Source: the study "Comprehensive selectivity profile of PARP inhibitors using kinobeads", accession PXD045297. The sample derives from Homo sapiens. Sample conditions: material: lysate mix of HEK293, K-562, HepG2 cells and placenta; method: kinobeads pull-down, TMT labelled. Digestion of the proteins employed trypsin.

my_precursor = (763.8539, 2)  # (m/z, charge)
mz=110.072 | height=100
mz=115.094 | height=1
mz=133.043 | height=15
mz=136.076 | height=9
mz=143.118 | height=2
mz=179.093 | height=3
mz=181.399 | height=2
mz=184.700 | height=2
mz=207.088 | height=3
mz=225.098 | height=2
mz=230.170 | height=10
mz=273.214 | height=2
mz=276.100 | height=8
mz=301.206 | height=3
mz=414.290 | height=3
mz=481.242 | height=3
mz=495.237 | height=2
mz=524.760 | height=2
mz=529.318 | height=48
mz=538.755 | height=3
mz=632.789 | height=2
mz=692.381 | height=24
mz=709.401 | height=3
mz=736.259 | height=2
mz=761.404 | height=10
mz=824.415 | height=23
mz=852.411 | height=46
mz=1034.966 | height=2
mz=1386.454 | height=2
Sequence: [TMT6plex]-ALDYC[Carbamidomethyl]HSMGIM, very high
Elemental formula: C62[13C]4H104N15[15N]O19S3
Bonds covered: 8 of 10
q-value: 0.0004
Measured neutral mass: 1525.693 Da
Specificity: one end was not made by the enzyme
Interpreted peaks: H immonium at 110.072; C(cam) immonium at 133.043; Y immonium at 136.076; internal-HS-H2O at 207.088; internal-HS at 225.098; cleaved tag at 230.170; a1+ at 273.214; internal-SMG at 276.100; b1+ at 301.206; b2+ at 414.290; b6++ at 495.237; b3+ at 529.318; b7++ at 538.755; b9++ at 632.789; b4+ at 692.381; a5+ at 824.415; b5+ at 852.411